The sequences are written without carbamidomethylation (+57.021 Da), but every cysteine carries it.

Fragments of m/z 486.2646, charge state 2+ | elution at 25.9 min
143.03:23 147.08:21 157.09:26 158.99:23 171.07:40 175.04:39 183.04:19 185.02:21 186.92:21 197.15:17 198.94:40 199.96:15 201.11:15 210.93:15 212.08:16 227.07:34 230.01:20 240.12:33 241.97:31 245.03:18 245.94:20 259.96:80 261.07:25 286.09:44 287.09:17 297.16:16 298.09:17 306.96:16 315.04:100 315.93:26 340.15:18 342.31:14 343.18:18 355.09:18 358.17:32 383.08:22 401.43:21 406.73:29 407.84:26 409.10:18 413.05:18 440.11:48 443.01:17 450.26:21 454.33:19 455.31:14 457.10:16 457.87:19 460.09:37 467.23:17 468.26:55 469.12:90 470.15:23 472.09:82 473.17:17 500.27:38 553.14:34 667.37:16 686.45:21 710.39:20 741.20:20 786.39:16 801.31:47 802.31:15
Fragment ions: 147.08 y1, 261.07 y2, 472.09 y4, 686.45 y6, 801.31 y7, 171.07 b2, 286.09 b3, 500.27 b5, 143.03 a2, 473.17 y4 13C, 802.31 y7 13C
Putative peptide: AVDTLPNNK
Confidence in the match: high, 98%
Modifications: none | Elemental formula: C41H70N12O15 | Calculated monoisotopic mass: 970.5084 Da | Mass error: +6.5 ppm | Explained intensity: 21% | Cleavages seen: 5 of 8 | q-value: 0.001 | From protein: RNase E specificity factor CsrD (csrD, P13518) | Residues: 331-339 | Observed mass: 970.515 Da | Residues the ladder does not order: A1-V2, T4-L5, P6-N7

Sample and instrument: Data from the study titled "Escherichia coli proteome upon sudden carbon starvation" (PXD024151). Derived from Escherichia coli. Experimental condition: material: cells. For digestion, trypsin was used. Precursors were fragmented using CID; instrument: LTQ Orbitrap Elite. Expect fragment mass errors of up to 0.5 m/z.